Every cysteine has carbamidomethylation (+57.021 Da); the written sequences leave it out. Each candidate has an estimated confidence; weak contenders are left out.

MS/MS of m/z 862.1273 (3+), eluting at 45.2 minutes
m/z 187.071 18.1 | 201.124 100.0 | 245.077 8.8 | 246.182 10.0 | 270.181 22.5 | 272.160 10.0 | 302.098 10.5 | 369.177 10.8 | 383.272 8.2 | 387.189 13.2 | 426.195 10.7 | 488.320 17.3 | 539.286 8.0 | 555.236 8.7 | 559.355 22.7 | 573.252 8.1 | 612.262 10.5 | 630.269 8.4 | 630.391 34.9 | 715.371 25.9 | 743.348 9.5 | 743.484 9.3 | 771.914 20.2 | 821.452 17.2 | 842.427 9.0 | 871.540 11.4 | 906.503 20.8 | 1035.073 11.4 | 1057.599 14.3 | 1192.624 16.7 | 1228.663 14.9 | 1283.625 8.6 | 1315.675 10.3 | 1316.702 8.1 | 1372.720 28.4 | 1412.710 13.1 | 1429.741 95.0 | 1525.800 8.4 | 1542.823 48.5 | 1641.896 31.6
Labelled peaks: y2 +VK at 246.18; y4 +NK at 488.32; y5 +A at 559.36; y6 +A at 630.39; y7 +I at 743.48; y8 +Q at 871.54; y10 +GE at 1057.60; y12 +GN at 1228.66; y14 +GS at 1372.72; y15 +G at 1429.74; y15++ at 715.37; y16 +I at 1542.82; y16++ at 771.91; y17 +V at 1641.90; y17++ at 821.45; y19++ +GI at 906.50; y22++ +GSL at 1035.07; y25++ +ADE at 1192.62; b2 +TV at 201.12; b3 +A at 272.16; b4 +D at 387.19; b6 +EG at 573.25; y15-NH3 at 1412.71; y16-NH3 at 1525.80; b4-H2O at 369.18; b6-H2O at 555.24; internal AD at 187.07; internal DE at 245.08; internal GIV at 270.18; internal DEG at 302.10
Interpretation: TVADEGSLGIVIGGSGNGEQIAANKVK (0.99)
PTMs: none; Intensity explained: 88%; Cleavages seen: 18 of 26; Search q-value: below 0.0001

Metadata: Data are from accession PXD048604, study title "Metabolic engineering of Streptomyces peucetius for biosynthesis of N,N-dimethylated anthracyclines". Sample species: Streptomyces peucetius subsp. caesius. Protease used: trypsin. Mass spectrometer Q Exactive HF, fragmentation HCD.